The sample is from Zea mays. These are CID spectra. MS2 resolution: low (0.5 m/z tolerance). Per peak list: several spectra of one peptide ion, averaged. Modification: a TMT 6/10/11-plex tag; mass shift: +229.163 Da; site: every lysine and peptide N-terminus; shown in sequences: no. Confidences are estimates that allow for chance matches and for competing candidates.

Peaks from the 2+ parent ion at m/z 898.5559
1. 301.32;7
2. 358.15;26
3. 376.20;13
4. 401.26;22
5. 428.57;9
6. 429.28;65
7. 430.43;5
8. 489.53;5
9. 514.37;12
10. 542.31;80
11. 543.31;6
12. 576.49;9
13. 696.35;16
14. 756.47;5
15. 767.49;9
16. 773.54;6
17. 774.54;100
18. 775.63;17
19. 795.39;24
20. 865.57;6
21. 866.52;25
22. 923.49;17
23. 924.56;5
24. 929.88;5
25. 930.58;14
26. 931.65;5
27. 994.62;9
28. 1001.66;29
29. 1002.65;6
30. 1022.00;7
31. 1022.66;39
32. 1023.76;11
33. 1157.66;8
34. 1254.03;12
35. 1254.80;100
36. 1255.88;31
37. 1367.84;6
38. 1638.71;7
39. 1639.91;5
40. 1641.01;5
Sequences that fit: {"AGALPGVAGVPTSLK": 0.99}
Modified residues: only the fixed ones
Formula: C76[13C]8H144N18[15N]2O22
Explained intensity: 92%
Residues whose order the peaks leave open: P11-T12
Fragment assignments:
  301.32 b1+
  358.15 b2+
  376.20 y1+
  401.26 a3+
  429.28 b3+
  430.43 b3+ 13C
  489.53 y2+
  514.37 a4+
  542.31 b4+
  543.31 b4+ 13C
  576.49 y3+
  696.35 b6+
  756.47 y5-H2O+
  767.49 a7+
  774.54 y5+
  775.63 y5+ 13C
  795.39 b7+
  866.52 b8+
  923.49 b9+
  924.56 b9+ 13C
  930.58 y7+
  931.65 y7+ 13C
  994.62 a10+
  1001.66 y8+
  1002.65 y8+ 13C
  1022.66 b10+
  1023.76 b10+ 13C
  1157.66 y10+
  1254.80 y11+
  1255.88 y11+ 13C
  1367.84 y12+